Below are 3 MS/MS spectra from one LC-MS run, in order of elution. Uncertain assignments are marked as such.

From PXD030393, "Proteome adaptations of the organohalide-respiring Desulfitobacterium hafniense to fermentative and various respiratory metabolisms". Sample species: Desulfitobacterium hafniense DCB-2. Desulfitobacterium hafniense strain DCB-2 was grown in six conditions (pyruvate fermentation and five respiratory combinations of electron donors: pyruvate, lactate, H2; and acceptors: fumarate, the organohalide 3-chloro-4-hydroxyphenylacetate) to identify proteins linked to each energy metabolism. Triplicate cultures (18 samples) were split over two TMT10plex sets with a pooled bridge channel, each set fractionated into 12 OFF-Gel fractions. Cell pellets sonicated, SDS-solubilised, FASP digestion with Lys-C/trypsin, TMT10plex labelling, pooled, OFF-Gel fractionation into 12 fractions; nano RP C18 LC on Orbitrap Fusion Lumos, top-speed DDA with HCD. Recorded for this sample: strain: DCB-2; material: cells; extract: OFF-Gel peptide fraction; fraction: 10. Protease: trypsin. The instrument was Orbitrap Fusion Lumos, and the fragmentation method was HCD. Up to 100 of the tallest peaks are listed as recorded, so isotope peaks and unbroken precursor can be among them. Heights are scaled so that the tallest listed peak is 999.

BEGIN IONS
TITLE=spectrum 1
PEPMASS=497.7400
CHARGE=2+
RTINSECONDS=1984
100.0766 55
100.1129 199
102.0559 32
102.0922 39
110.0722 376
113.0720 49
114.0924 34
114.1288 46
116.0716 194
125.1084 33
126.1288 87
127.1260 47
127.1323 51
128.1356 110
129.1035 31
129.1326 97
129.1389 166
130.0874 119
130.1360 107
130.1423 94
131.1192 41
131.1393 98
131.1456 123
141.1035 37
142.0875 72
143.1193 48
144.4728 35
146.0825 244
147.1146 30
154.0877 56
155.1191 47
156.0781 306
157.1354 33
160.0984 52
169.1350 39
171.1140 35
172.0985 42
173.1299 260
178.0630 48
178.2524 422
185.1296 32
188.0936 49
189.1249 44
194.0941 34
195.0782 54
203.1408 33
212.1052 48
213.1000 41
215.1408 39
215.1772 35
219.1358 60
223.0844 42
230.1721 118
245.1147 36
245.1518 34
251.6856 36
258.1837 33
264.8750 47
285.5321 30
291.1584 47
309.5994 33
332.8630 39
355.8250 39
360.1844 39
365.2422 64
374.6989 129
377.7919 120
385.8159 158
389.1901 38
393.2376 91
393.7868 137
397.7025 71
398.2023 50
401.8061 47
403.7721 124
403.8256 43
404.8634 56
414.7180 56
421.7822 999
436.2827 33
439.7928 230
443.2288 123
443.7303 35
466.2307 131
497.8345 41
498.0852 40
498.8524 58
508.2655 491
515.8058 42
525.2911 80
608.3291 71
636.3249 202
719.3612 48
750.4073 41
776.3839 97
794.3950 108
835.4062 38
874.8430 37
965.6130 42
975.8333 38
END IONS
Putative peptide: not identified

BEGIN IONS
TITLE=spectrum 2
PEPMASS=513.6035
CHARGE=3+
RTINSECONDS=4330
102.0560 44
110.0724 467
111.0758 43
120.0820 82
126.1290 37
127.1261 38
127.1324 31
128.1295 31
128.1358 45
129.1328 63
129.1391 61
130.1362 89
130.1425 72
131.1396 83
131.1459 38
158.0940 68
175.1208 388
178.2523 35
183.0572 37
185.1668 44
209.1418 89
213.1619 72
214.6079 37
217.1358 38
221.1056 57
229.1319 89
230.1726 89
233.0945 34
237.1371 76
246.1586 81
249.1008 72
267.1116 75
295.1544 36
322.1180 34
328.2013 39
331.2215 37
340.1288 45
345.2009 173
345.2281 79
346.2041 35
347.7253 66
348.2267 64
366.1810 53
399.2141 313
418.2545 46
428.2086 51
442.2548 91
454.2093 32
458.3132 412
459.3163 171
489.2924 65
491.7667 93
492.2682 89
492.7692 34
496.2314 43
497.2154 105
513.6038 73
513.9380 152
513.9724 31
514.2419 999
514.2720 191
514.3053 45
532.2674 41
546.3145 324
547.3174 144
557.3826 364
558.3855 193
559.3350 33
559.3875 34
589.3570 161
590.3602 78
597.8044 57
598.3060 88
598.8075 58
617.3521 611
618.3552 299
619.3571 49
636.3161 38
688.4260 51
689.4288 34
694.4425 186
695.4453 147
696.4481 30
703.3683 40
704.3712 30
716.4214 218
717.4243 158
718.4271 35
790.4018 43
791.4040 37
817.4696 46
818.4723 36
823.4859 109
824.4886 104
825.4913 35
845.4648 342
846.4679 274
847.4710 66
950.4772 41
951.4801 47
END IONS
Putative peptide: no reliable match

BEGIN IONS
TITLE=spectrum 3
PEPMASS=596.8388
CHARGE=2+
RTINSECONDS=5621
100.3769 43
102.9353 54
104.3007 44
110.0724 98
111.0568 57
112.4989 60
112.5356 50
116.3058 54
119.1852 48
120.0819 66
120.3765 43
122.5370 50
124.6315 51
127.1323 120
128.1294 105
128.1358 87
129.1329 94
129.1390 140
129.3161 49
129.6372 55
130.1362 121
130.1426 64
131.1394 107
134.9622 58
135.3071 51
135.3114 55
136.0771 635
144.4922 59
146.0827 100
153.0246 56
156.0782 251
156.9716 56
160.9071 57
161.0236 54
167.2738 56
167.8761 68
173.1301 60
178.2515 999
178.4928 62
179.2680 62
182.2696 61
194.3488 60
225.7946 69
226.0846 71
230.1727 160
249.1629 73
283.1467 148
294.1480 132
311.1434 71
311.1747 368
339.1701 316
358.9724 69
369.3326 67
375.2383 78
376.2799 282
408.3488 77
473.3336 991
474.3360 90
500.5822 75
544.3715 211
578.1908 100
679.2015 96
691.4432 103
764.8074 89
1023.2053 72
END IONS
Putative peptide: unassigned